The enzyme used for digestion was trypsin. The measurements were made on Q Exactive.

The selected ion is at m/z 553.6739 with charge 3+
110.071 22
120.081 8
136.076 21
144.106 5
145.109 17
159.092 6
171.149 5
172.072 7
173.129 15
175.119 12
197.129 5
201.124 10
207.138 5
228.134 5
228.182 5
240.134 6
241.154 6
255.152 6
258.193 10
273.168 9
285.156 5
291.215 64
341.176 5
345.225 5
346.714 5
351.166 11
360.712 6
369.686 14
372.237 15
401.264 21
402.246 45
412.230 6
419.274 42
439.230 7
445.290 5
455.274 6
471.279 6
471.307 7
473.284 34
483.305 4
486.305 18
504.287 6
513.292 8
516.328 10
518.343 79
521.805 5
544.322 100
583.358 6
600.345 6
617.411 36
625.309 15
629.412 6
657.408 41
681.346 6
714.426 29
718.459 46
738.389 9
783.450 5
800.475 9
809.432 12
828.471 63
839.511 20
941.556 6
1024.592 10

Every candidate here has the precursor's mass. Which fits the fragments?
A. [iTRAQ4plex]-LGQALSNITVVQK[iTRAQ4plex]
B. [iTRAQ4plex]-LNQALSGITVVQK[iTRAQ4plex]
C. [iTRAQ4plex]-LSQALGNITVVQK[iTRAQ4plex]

C: [iTRAQ4plex]-LSQALGNITVVQK[iTRAQ4plex]. b and y ion matches: 9 for A, 9 for B and 13 for C.

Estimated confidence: secure
Peak assignments: 544.322 is b4 | 518.343 is y3 | 291.215 is y1 | 828.471 is b7 | 718.459 is y5 | 402.246 is y2-NH3 | 419.274 is y2 | 657.408 is b5 | 617.411 is y4 | 473.284 is b3 | 714.426 is b6 | 401.264 is y2-H2O | 145.109 is whole tag | 173.129 is TV-CO internal | 516.328 is a4 | 258.193 is b1 | 1024.592 is b9-H2O | 201.124 is TV internal | 800.475 is a7 | 172.072 is GN internal | 941.556 is b8 | 455.274 is b3-H2O | 629.412 is a5 | 445.290 is a3 | 228.134 is NI internal | 285.156 is LGN internal | 345.225 is b2